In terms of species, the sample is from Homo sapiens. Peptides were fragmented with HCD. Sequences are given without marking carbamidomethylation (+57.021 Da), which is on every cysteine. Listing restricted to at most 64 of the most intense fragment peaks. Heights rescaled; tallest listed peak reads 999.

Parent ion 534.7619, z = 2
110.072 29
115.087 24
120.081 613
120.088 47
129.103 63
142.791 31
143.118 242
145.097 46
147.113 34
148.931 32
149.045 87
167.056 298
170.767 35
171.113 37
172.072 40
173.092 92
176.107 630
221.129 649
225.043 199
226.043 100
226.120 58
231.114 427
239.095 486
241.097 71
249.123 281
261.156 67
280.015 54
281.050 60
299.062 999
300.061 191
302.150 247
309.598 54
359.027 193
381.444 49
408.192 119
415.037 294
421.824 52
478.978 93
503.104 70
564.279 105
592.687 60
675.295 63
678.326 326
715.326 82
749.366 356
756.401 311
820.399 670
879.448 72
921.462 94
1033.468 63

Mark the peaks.
y1 at 147.113 | y2 at 261.156 | y3 at 408.192 | y5 at 564.279 | y6 at 678.326 | y7 at 749.366 | y8 at 820.399 | b2 at 249.123 | y1-H2O at 129.103 | y8-CH4SO at 756.401 | b2-H2O at 231.114 | b3-H2O at 302.150 | a2 at 221.129 | internal TA-CO at 145.097 | internal NG at 172.072 | internal TA at 173.092 | immonium F at 120.081

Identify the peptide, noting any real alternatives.
FTAANGVM(+15.99)NK
Probability correct: 0.99

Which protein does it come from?
Very long chain fatty acid elongase 2 (ELOVL2, Q9NXB9), residues 284 to 293.

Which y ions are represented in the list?
y1, y2, y3, y5, y6, y7 and y8.

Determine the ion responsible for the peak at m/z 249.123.
The ion b2 gives the peak at m/z 249.123; it corresponds to the first 2 residues (FT), charge 1+.